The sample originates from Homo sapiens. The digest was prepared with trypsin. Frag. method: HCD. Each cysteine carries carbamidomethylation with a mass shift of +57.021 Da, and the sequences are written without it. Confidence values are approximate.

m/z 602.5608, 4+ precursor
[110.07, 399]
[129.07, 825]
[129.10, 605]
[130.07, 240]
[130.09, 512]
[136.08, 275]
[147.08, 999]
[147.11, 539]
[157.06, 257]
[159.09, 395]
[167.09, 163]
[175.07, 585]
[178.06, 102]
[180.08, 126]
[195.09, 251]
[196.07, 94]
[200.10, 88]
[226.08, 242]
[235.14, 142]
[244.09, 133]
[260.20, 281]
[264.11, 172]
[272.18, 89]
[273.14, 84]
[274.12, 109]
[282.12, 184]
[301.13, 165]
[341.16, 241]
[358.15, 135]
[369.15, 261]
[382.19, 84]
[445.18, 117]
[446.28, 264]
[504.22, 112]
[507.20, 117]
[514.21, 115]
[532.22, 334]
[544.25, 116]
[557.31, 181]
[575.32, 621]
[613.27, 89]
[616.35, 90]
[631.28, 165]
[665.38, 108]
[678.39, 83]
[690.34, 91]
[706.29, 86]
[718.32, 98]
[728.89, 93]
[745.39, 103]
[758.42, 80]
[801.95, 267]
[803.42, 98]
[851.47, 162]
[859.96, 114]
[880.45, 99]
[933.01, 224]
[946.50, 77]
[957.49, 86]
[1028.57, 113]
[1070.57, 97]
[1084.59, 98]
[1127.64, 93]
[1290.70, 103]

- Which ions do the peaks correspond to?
  147.08 a2
575.32 y4
129.10 y1-H2O
175.07 b2
147.11 y1
130.09 y1-NH3
110.07 imm H
159.09 imm W
260.20 y2
136.08 imm Y
801.95 y12++
446.28 y3
369.15 internal SSGH
157.06 b2-H2O
195.09 internal GH
933.01 y14++
282.12 internal SGH
557.31 y4-H2O
264.11 internal SGH-H2O
301.13 internal HY
167.09 internal GH-CO
851.47 y13++
358.15 internal GHY
244.09 b3-H2O
445.18 internal SGHY
274.12 internal SW
665.38 y10++
1084.59 y8-H2O
690.34 y5
706.29 b7
273.14 internal HY-CO
758.42 y11++
946.50 y7

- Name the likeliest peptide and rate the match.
  SSSSGHYVSWVKRKQDEWIK 99%

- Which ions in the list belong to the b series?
  b2 and b7.

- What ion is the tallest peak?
  The peak at m/z 147.08 belongs to a2, i.e. the first 2 residues (SS), charge 1+, minus CO.

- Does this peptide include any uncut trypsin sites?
  3, C-terminal to K12, R13 and K14.